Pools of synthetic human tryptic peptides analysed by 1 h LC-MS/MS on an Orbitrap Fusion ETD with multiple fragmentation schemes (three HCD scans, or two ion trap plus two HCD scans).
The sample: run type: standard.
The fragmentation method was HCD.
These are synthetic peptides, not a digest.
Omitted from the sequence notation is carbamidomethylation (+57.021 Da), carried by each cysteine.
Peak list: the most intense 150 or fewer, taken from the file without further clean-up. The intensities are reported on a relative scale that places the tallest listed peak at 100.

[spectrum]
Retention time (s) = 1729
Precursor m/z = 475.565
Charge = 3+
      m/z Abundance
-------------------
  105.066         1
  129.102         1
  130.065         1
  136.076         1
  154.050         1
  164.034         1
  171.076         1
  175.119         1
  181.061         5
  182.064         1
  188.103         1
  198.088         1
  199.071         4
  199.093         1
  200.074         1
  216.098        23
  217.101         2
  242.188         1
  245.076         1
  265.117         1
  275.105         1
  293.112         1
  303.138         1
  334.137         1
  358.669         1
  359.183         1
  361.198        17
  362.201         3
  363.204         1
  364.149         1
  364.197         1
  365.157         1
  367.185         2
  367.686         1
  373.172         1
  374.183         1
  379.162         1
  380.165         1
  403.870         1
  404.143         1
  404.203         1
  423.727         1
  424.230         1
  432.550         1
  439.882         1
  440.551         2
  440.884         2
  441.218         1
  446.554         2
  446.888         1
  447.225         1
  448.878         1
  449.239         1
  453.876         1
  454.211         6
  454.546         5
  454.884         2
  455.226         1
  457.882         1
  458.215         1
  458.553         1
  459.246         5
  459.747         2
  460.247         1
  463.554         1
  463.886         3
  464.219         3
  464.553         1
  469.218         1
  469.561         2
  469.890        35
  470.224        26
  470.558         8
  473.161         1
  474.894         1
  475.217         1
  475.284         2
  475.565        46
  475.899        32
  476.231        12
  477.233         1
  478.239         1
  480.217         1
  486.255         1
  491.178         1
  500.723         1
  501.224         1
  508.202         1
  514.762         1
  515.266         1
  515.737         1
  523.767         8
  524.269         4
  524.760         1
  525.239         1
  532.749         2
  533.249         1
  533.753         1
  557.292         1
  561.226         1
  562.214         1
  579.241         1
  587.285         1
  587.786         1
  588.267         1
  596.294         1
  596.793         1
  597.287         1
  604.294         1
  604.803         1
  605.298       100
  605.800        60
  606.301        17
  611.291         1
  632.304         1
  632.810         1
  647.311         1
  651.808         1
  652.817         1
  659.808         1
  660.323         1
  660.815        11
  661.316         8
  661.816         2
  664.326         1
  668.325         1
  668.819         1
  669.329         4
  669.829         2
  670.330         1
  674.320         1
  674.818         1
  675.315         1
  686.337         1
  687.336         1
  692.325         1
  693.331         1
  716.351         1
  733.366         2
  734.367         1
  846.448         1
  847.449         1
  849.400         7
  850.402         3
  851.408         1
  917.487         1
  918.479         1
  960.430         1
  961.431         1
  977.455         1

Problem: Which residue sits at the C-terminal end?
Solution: Arginine [R].

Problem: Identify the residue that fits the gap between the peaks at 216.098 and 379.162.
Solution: The observed gap, 163.064, agrees with the residue mass of tyrosine (Y), 163.063.

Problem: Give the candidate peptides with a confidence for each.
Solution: SQYEALKEDWR 99%

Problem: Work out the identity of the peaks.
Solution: {"175.12": "y1 +R", "361.20": "y2 +W", "303.14": "y4++ +ED", "733.37": "y5 +K", "367.19": "y5++", "846.45": "y6 +L", "423.73": "y6++", "917.49": "y7 +A", "459.25": "y7++", "523.77": "y8++ +E", "605.30": "y9++ +Y", "403.87": "y9+++", "669.33": "y10++ +Q", "446.55": "y10+++", "216.10": "b2 +SQ", "379.16": "b3 +Y", "508.20": "b4 +E", "579.24": "b5 +A", "692.33": "b6 +L", "532.75": "b9++ +KED", "458.22": "y3-H2O", "358.67": "y5-NH3++", "514.76": "y8-H2O++", "596.29": "y9-H2O++", "660.32": "y10-H2O++", "660.82": "y10-NH3++", "198.09": "b2-H2O", "199.07": "b2-NH3", "491.18": "b4-NH3", "561.23": "b5-H2O", "562.21": "b5-NH3", "674.32": "b6-H2O", "188.10": "a2", "664.33": "a6", "469.56": "precursor-H2O+++", "469.89": "precursor-NH3+++", "475.57": "precursor+++", "242.19": "internal LK", "245.08": "internal ED", "265.12": "internal YE-CO", "275.11": "internal YE-H2O", "293.11": "internal YE", "364.15": "internal YEA", "373.17": "internal KED", "477.23": "internal YEAL", "486.26": "internal LKED", "136.08": "imm(Y)", "199.09": "b2-H2O isotope", "200.07": "b2-NH3 isotope", "217.10": "b2 isotope", "362.20": "y2 isotope", "363.20": "y2 2nd isotope", "367.69": "y5++ isotope", "380.17": "b3 isotope", "404.20": "y9+++ isotope", "424.23": "y6++ isotope", "446.89": "y10+++ isotope", "447.23": "y10+++ 2nd isotope", "459.75": "y7++ isotope", "460.25": "y7++ 2nd isotope", "470.22": "precursor-NH3+++ isotope", "470.56": "precursor-NH3+++ 2nd isotope", "475.90": "precursor+++ isotope", "476.23": "precursor+++ 2nd isotope", "478.24": "internal YEAL isotope", "515.27": "y8-H2O++ isotope", "524.27": "y8++ isotope", "533.25": "b9++ isotope", "533.75": "b9++ 2nd isotope", "596.79": "y9-H2O++ isotope", "605.80": "y9++ isotope", "606.30": "y9++ 2nd isotope", "661.32": "y10-NH3++ isotope", "661.82": "y10-NH3++ 2nd isotope", "669.83": "y10++ isotope", "670.33": "y10++ 2nd isotope", "693.33": "b6 isotope", "734.37": "y5 isotope", "847.45": "y6 isotope"}